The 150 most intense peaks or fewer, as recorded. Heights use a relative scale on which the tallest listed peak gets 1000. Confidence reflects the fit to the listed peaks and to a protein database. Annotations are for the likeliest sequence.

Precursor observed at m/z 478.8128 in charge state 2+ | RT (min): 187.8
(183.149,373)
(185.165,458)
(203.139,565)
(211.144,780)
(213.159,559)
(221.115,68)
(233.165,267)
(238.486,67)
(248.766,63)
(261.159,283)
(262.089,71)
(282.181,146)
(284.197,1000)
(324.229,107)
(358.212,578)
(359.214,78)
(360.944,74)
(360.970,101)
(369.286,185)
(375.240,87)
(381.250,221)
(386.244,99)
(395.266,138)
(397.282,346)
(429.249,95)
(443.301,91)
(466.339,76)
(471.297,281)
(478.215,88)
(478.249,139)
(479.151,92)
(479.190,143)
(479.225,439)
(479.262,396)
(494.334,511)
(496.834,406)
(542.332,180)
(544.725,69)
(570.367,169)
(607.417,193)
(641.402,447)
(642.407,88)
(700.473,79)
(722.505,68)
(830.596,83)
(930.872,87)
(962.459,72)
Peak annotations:
mz,ion
203.139,y2
213.159,b2
284.197,b3
397.282,b4
494.334,b5
607.417,b6
185.165,a2
369.286,a4
466.339,a5
282.181,int. ALP
324.229,int. LPI
358.212,int. PIF
381.250,int. VALP
395.266,int. ALPI
471.297,int. LPIF
359.214,int. PIF 13C
Sequence: IVALPIFLA (99%)
Mods: none
Theoretical neutral mass: 955.6106 Da
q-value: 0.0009
From protein: arsenite-transporting ATPase (CT0980, Q8KDR5)
Taxon: Chlorobaculum tepidum
Order not fixed by the main ion series: I1-V2, L8-A9

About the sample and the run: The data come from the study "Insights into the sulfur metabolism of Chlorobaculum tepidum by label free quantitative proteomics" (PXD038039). Biological source: Chlorobaculum tepidum TLS. Experimental condition: material: whole cell lysate; time: 40 hours post incubation. Proteolytic enzyme: trypsin. Precursors were fragmented using HCD.